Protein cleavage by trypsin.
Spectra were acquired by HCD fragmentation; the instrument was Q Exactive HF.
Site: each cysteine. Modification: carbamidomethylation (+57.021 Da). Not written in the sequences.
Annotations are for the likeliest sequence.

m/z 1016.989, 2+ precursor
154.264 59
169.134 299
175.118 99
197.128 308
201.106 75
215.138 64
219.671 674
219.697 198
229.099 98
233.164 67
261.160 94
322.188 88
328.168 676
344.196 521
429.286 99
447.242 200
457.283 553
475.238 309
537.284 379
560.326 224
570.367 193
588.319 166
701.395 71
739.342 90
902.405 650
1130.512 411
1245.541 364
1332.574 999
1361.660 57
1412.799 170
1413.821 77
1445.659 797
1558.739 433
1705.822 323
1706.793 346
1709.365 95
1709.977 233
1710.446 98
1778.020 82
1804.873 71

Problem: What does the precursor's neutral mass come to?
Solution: 2031.963 Da = 2 × (m/z − 1.00728).

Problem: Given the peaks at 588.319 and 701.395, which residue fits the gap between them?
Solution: Delta = 113.076; match: leucine or isoleucine (L/I) (residue mass 113.084).

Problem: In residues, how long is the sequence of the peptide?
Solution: A total of 17 residues.

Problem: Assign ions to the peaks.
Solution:
175.118 → y1 +R
322.188 → y2 +F
537.284 → y4 +TN
739.342 → y6 +SD
902.405 → y7 +Y
1130.512 → y9 +LD
1245.541 → y10 +D
1332.574 → y11 +S
1445.659 → y12 +L
1558.739 → y13 +L
1705.822 → y14 +F
1804.873 → y15 +V
229.099 → b2 +MP
328.168 → b3 +V
475.238 → b4 +F
588.319 → b5 +L
701.395 → b6 +L
201.106 → a2
447.242 → a4
560.326 → a5
169.134 → int. PV-CO
197.128 → int. PV
233.164 → int. FL-CO
261.160 → int. FL
344.196 → int. PVF
457.283 → int. PVFL
570.367 → int. PVFLL

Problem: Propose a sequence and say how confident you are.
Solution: {"MPVFLLSDLDYSDTNFR": 0.99}